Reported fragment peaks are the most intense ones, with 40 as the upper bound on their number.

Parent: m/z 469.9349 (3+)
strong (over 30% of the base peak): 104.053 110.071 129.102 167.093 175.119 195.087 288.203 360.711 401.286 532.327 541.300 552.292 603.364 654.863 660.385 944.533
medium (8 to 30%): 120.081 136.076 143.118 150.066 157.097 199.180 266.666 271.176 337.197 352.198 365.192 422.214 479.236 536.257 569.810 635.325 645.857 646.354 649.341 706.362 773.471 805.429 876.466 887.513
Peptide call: VGLGHGNLGAMLLR (near certain)
Mods: none; Molecular formula: C61H106N20O16S; Intensity explained: 80%; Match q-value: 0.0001; Protein's organism: Acetivibrio thermocellus; Observed mass: 1406.783 Da
Fragment ions:
imm M 104.053
imm H 110.071
a2 129.102
b2 157.097
GH-CO internal 167.093
y1 175.119
GH internal 195.087
y4^2+ 266.666
y2-NH3 271.176
y2 288.203
GLGH internal 365.192
y3 401.286
HGNL internal 422.214
y4 532.327
y10^2+ 541.300
y11^2+ 569.810
y5 603.364
b7 635.325
y13-NH3^2+ 646.354
y13^2+ 654.863
y6 660.385
y7 773.471
b9 805.429
b10 876.466
y8 887.513
y9 944.533

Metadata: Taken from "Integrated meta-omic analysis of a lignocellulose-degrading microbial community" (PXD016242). Recorded for this sample: organism: SEM1b microbial consortium (Ruminiclostridium thermocellum, Coprothermobacter proteolyticus, Methanothermobacter thermautotrophicus and others); material: cells from culture; medium: spruce cellulose medium; time: 13 h. The enzyme used for digestion was trypsin. The mass spectrometer used was Q Exactive, with HCD as the fragmentation method.